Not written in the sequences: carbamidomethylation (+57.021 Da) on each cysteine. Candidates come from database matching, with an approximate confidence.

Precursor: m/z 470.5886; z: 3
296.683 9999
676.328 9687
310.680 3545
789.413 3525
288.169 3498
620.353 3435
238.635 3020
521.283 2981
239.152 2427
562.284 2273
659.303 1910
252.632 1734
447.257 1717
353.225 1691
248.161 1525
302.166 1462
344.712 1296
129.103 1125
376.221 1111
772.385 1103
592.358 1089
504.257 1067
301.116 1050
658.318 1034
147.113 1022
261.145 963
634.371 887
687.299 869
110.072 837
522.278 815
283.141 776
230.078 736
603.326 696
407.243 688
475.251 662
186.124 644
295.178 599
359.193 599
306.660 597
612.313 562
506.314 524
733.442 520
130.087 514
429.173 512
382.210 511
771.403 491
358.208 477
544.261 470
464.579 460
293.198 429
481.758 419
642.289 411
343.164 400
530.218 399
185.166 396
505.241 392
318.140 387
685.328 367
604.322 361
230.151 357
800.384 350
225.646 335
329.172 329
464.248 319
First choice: [-17.0265]-QKPANVLNDAQTK, 0.90
Modified residues: cyclisation to pyroglutamate on the N-terminus
Elemental formula: C60H100N18O21
Precursor error: +9.2 ppm
Bond coverage: 7 of 12
From protein: Thyroglobulin (TG, P01266)
Protein positions: 2456-2468
Observed mass: 1408.744 Da
Residues whose order the peaks leave open: Q1-V6
Assignments: y1 (147.113); y2 (248.161); y3 (376.221); y4 (447.257); y5 (562.284); y6 (676.328); y7 (789.413); y1-H2O (129.103); y1-NH3 (130.087); y2-H2O (230.151); y3-H2O (358.208); y3-NH3 (359.193); y6-H2O (658.318); y6-NH3 (659.303); y7-H2O (771.403); y7-NH3 (772.385); b5-H2O (504.257); b5-NH3 (505.241); b5-H2O++ (252.632); b6-H2O (603.326); b6-H2O++ (302.166); p-H2O+++ (464.579); int(PAN) (283.141); int(NDA) (301.116); int(LND) (343.164); int(PANV) (382.210); int(NDAQ) (429.173)

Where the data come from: Organism(s): Homo sapiens. Digestion: trypsin. Acquired with HCD fragmentation.